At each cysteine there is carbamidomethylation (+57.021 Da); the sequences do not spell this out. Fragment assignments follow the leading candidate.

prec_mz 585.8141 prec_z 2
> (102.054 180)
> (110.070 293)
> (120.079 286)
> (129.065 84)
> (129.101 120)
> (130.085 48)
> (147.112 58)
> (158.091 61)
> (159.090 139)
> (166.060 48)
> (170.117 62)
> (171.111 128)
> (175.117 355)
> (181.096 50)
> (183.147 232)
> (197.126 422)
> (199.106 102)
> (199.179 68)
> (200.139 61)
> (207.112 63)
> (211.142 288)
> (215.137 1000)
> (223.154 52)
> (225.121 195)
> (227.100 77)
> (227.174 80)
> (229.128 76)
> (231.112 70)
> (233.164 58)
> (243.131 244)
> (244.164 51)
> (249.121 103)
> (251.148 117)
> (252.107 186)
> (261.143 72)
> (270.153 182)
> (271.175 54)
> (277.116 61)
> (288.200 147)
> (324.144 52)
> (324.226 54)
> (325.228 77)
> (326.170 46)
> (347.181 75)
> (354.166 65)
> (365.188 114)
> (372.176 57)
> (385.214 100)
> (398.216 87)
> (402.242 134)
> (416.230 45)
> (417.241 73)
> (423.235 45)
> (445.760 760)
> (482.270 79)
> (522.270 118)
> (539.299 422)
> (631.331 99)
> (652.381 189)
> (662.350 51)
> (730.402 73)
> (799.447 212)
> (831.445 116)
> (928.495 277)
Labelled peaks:
102.054 a1+
110.070 imm H
120.079 imm F
158.091 y1-NH3+
175.117 y1+
215.137 a2+
223.154 internal-IH-CO
225.121 b2-H2O+
243.131 b2+
249.121 internal-EF-CO
251.148 internal-IH
252.107 internal-HN
270.153 y4++
271.175 y2-NH3+
277.116 internal-EF
288.200 y2+
354.166 b3-H2O+
365.188 internal-IHN
372.176 b3+
385.214 y3-NH3+
398.216 internal-FIH
402.242 y3+
522.270 y4-NH3+
539.299 y4+
652.381 y5+
799.447 y6+
928.495 y7+
Candidate peptides:
#1 EIEFIHNLR (99%)
PTMs: none
Elemental formula: C53H83N15O15
Precursor mass error: -4.8 ppm
Share of listed intensity explained: 56%
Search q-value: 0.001
Protein's organism: Clonorchis sinensis
Order taken from the database: E1-I2

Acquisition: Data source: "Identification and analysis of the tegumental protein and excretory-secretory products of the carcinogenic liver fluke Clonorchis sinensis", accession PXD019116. The study covers Rattus norvegicus and Clonorchis sinensis. Proteins in urea lysis buffer were acetone precipitated, reduced, alkylated and trypsin digested, then desalted on Strata X SPE. NanoLC (EASY-nLC 1000, C18) coupled to an LTQ Orbitrap Elite, data-dependent top-20 HCD. Sample conditions: time: adult stage. Protease used: trypsin. Instrument used: LTQ Orbitrap Elite.